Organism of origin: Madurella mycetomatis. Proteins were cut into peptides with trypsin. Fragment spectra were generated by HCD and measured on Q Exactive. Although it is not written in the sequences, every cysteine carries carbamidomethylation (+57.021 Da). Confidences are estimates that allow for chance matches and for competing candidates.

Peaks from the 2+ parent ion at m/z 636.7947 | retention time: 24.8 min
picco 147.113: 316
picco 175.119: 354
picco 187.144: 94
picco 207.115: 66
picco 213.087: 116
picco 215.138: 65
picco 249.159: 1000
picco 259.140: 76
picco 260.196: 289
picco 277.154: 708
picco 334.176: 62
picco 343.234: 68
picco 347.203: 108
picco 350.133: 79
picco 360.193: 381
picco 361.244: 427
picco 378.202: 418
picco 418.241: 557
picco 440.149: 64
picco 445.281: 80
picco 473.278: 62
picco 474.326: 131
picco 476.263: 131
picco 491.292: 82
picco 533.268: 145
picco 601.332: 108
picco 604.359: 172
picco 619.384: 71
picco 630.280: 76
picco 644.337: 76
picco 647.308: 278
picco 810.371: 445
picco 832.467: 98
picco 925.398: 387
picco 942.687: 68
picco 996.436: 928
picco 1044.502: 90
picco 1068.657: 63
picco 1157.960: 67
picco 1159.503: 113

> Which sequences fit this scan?
  LYADYNDAATR (confidence 99%)

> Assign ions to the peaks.
ion	m/z
y1	175.119
a2	249.159
b2-H2O	259.140
b2	277.154
y3	347.203
int(YAD)	350.133
y4	418.241
y5	533.268
y6-NH3	630.280
y6	647.308
y7	810.371
y8	925.398
y9	996.436
y10	1159.503

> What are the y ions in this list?
y1, y3, y4, y5, y6, y7, y8, y9 and y10.

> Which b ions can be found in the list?
b2.

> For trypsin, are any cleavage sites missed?
No, none.

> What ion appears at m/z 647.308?
The signal at m/z 647.308 corresponds to y6, namely the last 6 residues (NDAATR), charge 1+.